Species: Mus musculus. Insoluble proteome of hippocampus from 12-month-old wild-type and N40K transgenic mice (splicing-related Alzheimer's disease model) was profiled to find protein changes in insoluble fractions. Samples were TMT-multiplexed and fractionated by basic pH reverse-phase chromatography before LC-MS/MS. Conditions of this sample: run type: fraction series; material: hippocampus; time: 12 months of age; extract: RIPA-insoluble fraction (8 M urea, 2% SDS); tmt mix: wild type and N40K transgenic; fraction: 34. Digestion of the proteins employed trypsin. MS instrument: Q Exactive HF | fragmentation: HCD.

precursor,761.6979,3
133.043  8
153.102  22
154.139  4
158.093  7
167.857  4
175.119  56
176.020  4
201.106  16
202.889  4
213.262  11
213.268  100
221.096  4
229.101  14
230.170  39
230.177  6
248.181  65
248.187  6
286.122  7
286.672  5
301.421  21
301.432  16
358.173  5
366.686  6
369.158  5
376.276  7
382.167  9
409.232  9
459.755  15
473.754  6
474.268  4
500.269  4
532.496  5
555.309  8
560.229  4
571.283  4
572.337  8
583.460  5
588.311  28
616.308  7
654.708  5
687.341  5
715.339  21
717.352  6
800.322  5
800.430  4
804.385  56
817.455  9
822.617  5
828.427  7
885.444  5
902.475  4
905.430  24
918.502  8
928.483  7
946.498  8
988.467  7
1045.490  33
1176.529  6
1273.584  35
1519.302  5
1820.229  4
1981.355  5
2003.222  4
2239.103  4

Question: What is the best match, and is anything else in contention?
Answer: [TMT6plex]-ARDC[Carbamidomethyl]LTPMGM[Oxidation]TSENVAER
Assignment confidence: very likely
Not ruled out: [TMT6plex]-ARDC[Carbamidomethyl]LTPM[Oxidation]GMTSENVAER, long shot
The site of the modification is ambiguous.

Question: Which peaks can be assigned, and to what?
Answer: y7 804.385; y1 175.119; tag ion 230.170; y12-CH4SO 1273.584; y10-CH4SO 1045.490; y5 588.311; y8 905.430; b4-NH3 715.339; b3-NH3 555.309; imm. C(cam) 133.043; b6 946.498; a6 918.502; b3 572.337; y1-NH3 158.093; y9-CH4SO 988.467; b5-NH3 828.427; b9++ 616.308; b6-H2O 928.483; internal PMG 286.122; y6 717.352; b6++ 473.754; b4++ 366.686; y11-CH4SO 1176.529; y3-NH3 358.173; b3++ 286.672; y5-NH3 571.283; y4 474.268

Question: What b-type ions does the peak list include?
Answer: b3, b4, b6 and b9.